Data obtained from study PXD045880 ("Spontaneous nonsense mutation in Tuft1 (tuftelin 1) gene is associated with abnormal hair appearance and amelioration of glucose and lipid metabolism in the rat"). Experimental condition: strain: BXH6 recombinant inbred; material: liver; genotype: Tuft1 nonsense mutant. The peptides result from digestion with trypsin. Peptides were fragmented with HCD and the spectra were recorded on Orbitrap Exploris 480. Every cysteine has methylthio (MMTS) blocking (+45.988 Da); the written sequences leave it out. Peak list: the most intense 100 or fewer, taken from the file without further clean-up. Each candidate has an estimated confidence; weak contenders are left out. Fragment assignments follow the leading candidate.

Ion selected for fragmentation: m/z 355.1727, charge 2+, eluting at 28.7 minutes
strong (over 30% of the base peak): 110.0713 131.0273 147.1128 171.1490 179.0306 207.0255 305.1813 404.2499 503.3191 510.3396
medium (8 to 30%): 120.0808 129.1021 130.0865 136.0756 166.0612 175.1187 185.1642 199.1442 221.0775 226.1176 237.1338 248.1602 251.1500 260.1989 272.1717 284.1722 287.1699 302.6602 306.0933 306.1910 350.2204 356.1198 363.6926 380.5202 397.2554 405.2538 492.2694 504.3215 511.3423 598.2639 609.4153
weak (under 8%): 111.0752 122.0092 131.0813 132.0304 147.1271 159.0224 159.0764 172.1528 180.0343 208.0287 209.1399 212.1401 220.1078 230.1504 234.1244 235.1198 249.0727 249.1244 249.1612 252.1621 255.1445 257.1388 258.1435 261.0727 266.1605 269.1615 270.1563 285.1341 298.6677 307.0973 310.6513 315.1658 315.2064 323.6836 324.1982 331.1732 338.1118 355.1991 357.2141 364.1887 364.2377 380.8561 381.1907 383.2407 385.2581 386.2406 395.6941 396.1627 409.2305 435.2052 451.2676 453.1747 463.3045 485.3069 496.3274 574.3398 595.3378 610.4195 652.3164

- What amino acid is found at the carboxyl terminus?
  The residue is lysine (K).

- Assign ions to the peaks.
  147.1128 y1 | 248.1602 y2 | 305.1813 y3 | 404.2499 y4 | 503.3191 y5 | 252.1621 y5++ | 652.3164 y6 | 207.0255 b2 | 306.0933 b3 | 129.1021 y1-H2O | 130.0865 y1-NH3 | 230.1504 y2-H2O | 287.1699 y3-H2O | 386.2406 y4-H2O | 485.3069 y5-H2O | 179.0306 a2 | 131.0813 internal-GT-CO | 159.0764 internal-GT | 171.1490 internal-VV-CO | 199.1442 internal-VV | 221.0775 internal-CV-CO | 249.0727 internal-CV | 258.1435 internal-VGT | 357.2141 internal-VVGT | 172.1528 internal-VV-CO 13C | 180.0343 a2 13C | 208.0287 b2 13C | 249.1612 y2 13C | 307.0973 b3 13C | 405.2538 y4 13C | 504.3215 y5 13C

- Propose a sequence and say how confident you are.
  1) GCVVGTK, 0.99

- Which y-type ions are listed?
  y1, y2, y3, y4, y5 and y6.

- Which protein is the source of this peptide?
  Large ribosomal subunit protein uL3 (Rpl3, P21531), residues 335 to 341 (shared; other genes: 1).

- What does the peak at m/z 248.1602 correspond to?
  It is y2 at m/z 248.1602: the last 2 residues (TK), charge 1+.